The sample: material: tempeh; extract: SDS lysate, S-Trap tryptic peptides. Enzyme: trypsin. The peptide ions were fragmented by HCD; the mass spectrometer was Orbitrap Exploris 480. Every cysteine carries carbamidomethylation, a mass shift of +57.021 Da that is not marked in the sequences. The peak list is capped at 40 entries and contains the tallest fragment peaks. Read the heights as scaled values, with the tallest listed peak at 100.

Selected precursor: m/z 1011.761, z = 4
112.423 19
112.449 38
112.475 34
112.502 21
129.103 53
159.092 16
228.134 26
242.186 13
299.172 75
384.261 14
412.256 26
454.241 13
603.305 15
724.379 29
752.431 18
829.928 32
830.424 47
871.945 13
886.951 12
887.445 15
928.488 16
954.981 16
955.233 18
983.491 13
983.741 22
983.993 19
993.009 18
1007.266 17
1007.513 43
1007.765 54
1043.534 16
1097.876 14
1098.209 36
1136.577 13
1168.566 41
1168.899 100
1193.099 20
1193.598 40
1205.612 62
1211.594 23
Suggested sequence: LNALKPDN[Deamidated]RIESEGGFIETWNPNNKPFQCAGVALSR
ID confidence: 75%
Neutral mass: 4043.015 Da
Peak labels:
112.423 19 n/a
112.449 38 n/a
112.475 34 n/a
112.502 21 n/a
129.103 53 n/a
159.092 16 imm. W
228.134 26 b2
242.186 13 internal LK
299.172 75 b3
384.261 14 a4
412.256 26 b4
454.241 13 internal PNNK
603.305 15 y11^2
724.379 29 y13^2
752.431 18 b7
829.928 32 y15^2
830.424 47 y15^2+i
871.945 13 b16^2
886.951 12 y16^2
887.445 15 y16^2+i
928.488 16 b17^2
954.981 16 y34^4
955.233 18 y34^4+i
983.491 13 y35^4
983.741 22 y35^4+i
983.993 19 b18-18^2
993.009 18 b18^2
1007.266 17 p-18^4
1007.513 43 p-17^4
1007.765 54 p-17^4+i
1043.534 16 b19^2
1097.876 14 n/a
1098.209 36 y29^3
1136.577 13 b20^2
1168.566 41 n/a
1168.899 100 y31^3
1193.099 20 n/a
1193.598 40 b21^2
1205.612 62 y11
1211.594 23 y32^3